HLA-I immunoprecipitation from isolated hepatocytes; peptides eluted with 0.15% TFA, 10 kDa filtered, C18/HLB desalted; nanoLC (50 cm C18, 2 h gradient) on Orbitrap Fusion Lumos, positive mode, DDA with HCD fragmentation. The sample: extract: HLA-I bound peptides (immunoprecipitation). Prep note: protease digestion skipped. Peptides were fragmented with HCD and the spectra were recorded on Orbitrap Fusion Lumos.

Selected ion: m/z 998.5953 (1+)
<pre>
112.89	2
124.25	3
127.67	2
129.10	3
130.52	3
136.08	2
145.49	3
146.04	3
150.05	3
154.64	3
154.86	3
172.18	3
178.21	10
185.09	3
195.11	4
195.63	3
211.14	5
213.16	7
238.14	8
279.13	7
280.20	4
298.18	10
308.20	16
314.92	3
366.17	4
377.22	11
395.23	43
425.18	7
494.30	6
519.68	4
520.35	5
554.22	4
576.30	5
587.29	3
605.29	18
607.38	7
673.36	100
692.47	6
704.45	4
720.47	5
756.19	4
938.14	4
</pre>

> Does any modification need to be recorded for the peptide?
Nope.

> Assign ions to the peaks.
279.13 (y2 +PY), 366.17 (y3 +S), 576.30 (y5 +PL), 673.36 (y6 +P), 213.16 (b2 +VI), 520.35 (b5 +LPP), 720.47 (b7 +LS), 692.47 (a7), 298.18 (internal PLS), 308.20 (internal LPP), 395.23 (internal PPLS), 136.08 (Imm-Y)

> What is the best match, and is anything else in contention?
VILPPLSPY (99%)

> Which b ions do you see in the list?
b2, b5 and b7.